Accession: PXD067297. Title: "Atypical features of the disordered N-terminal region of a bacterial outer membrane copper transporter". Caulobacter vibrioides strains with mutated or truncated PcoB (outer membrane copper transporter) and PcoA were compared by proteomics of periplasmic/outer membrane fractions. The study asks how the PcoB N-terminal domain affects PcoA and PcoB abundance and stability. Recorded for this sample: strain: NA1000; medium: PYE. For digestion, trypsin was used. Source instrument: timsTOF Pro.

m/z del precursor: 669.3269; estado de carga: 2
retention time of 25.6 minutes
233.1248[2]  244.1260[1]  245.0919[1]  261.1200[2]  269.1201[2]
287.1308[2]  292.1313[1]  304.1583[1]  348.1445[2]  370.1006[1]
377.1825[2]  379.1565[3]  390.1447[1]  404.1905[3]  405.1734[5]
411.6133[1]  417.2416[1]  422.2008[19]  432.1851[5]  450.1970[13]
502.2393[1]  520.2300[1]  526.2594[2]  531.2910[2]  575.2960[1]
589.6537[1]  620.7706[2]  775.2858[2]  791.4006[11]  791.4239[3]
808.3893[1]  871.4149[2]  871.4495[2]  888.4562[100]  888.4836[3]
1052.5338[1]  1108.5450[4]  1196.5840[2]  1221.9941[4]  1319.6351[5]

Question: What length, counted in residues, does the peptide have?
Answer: Number of residues: 12.

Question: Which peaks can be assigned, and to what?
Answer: 261.1200 (internal YP), 269.1201 (b4-H2O), 287.1308 (b4), 304.1583 (y2), 379.1565 (internal ASGY), 405.1734 (internal SGYP), 417.2416 (y3), 422.2008 (a5), 432.1851 (b5-H2O), 450.1970 (b5), 526.2594 (y8(2+)), 531.2910 (y4), 791.4006 (y6), 871.4149 (y7-NH3), 888.4562 (y7), 1108.5450 (y9)

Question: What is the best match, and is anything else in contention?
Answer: AASGYPPYNIER
Estimated confidence: 99%

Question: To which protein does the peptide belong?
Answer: Small heat shock protein (CCNA_02341, A0A0H3CAF1), residues 31 to 42.

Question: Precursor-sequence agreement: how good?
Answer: The calculated m/z comes out at 669.3279, for an error of -1.4 ppm.

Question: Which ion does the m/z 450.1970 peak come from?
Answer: For m/z 450.1970, the assignment is b5: the first 5 residues (AASGY), charge 1+.

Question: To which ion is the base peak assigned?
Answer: m/z 888.4562 is assigned as y7, that is, the last 7 residues (PPYNIER), charge 1+.